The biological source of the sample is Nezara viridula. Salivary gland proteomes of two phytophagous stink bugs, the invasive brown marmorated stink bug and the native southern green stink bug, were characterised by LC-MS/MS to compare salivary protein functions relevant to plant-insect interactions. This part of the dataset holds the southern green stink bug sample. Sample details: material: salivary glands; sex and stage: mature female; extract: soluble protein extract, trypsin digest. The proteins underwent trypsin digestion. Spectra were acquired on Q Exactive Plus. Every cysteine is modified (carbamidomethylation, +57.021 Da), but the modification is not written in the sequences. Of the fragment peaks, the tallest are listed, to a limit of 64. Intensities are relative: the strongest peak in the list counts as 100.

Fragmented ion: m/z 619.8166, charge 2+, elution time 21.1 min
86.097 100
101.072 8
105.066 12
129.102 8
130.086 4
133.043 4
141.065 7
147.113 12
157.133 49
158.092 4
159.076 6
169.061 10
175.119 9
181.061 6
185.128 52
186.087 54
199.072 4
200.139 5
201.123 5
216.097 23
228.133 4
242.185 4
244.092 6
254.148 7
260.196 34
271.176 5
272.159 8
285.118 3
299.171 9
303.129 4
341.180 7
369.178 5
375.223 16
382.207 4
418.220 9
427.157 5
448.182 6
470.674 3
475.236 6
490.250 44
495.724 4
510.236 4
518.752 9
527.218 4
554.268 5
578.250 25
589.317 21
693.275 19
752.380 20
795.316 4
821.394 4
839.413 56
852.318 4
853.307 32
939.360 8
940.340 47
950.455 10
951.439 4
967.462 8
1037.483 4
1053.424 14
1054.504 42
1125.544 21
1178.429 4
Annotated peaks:
* 86.097 = imm. L/I
* 101.072 = imm. Q
* 129.102 = y1-H2O
* 130.086 = y1-NH3
* 141.065 = int(AS-H2O)
* 147.113 = y1
* 157.133 = a2
* 159.076 = int(AS)
* 185.128 = b2
* 216.097 = int(SQ)
* 242.185 = y2-H2O
* 254.148 = b3-H2O
* 260.196 = y2
* 272.159 = b3
* 285.118 = int(SQS-H2O)
* 303.129 = int(SQS)
* 375.223 = y3
* 382.207 = b4-H2O
* 475.236 = y8-H2O++
* 490.250 = y4
* 518.752 = y9-H2O++
* 554.268 = y10-H2O++
* 589.317 = y5
* 752.380 = y6
* 839.413 = y7
* 1037.483 = y9-NH3
* 1054.504 = y9
* 1125.544 = y10
Rank 1: IASQSYVN(+0.98)DLK
Estimated probability: 99%
Modifications: deamidation on N8; Elemental formula: C54H87N13O20; Precursor mass error: -0.3 ppm; Intensity explained: 61%; Bond coverage: 10 of 10; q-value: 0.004; Neutral mass: 1237.619 Da